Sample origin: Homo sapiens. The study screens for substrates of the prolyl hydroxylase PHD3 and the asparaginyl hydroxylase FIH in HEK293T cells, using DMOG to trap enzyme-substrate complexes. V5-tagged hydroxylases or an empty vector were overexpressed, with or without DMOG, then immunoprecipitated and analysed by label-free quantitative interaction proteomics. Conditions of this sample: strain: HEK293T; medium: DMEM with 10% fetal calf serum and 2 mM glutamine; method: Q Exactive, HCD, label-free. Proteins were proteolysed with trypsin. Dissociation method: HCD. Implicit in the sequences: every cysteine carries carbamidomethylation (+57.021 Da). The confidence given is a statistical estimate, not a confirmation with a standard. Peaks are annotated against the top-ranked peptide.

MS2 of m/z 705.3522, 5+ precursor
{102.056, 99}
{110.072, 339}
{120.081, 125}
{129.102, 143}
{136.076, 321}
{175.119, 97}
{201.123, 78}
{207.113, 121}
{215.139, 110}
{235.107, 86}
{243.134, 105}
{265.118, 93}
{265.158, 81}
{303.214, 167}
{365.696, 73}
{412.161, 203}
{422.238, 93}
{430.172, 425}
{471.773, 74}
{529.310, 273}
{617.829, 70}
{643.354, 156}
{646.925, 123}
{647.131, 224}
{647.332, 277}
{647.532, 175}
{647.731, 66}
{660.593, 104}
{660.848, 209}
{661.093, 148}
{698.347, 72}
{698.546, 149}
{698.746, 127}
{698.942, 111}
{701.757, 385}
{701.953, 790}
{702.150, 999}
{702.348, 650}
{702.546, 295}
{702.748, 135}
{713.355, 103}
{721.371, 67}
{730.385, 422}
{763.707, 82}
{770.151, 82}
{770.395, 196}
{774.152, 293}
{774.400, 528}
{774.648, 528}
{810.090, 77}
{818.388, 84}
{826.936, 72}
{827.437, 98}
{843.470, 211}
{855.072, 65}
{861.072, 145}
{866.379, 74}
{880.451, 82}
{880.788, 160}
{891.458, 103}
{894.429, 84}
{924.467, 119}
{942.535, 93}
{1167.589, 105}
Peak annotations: 175.119 y1 +R; 303.214 y2 +K; 529.310 y4 +PE; 265.158 y4++; 643.354 y5 +N; 730.385 y6 +S; 365.696 y6++; 843.470 y7 +L; 422.238 y7++; 942.535 y8 +V; 471.773 y8++; 617.829 y10++ +YE; 770.395 y13++ +SFA; 826.936 y14++ +I; 891.458 y15++ +E; 810.090 y21+++; 880.451 y23+++ +PN; 430.172 b3 +EYH; 763.707 b20+++; 861.072 b22+++ +YE; 713.355 y6-NH3; 412.161 b3-H2O; 866.379 b7-H2O; 102.056 a1; 265.118 a2; 701.757 parent-H2O^5; 701.953 parent-NH3^5; 201.123 int(IS); 207.113 int(SF-CO); 215.139 int(EI-CO); 235.107 int(SF); 243.134 int(EI); 110.072 immonium H; 120.081 immonium F; 136.076 immonium Y; 702.150 parent-NH3^5 M+1; 702.348 parent-NH3^5 M+2; 702.546 parent-NH3^5 M+3; 827.437 y14++ M+1; 880.788 y23+++ M+1
Leading candidate: EYHPDKNPNAGDKFKEISFAYEVLSNPEKR
Posterior probability: 90%
Could also be: none found
Matched intensity: 67%
Source protein: DnaJ homolog subfamily A member 2 (DNAJA2, O60884)
Precursor neutral mass: 3521.725 Da